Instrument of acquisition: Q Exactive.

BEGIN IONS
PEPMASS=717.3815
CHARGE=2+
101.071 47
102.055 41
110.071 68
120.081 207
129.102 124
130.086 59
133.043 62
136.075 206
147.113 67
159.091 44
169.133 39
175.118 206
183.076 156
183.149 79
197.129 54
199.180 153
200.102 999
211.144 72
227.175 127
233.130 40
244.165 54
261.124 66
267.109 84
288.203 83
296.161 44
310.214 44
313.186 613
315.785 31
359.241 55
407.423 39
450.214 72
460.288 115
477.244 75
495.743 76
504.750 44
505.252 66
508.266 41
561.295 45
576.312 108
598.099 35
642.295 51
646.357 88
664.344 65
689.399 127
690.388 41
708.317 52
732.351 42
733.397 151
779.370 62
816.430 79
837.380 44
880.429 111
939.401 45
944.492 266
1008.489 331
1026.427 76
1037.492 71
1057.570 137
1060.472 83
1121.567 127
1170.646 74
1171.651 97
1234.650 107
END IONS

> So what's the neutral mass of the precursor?
1432.748 Da = 2 × (m/z − 1.00728).

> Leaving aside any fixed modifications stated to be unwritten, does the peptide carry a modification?
Yes, modified as follows: oxidation on M6.

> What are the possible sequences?
AQLIQM(ox)SWTALR
Confidence in the match: 0.99
Next best: nothing close

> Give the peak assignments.
200.102 b2 | 313.186 b3 | 1008.489 y8 | 944.492 y8-64 | 175.118 y1 | 183.076 b2-17 | 199.180 LI-28 internal | 733.397 y6 | 1057.570 y9-64 | 1121.567 y9 | 227.175 LI internal | 460.288 y4 | 880.429 y7 | 1234.650 y10 | 1171.651 y10-64 isotope | 646.357 y5 | 288.203 y2 | 816.430 y7-64 | 495.743 y8-18^2+ | 1170.646 y10-64 | 359.241 y3 | 101.071 imm(Q) | 561.295 y9^2+ | 296.161 b3-17 | 504.750 y8^2+ | 159.091 imm(W)

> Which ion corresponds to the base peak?
The peak at m/z 200.102 is the ion b2, which here means the first 2 residues (AQ), charge 1+.

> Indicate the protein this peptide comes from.
Ras-associating and dilute domain-containing protein (RADIL, Q96JH8), residues 709 to 720.

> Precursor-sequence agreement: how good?
The theoretical m/z is 717.3821, which gives an error of -0.9 ppm.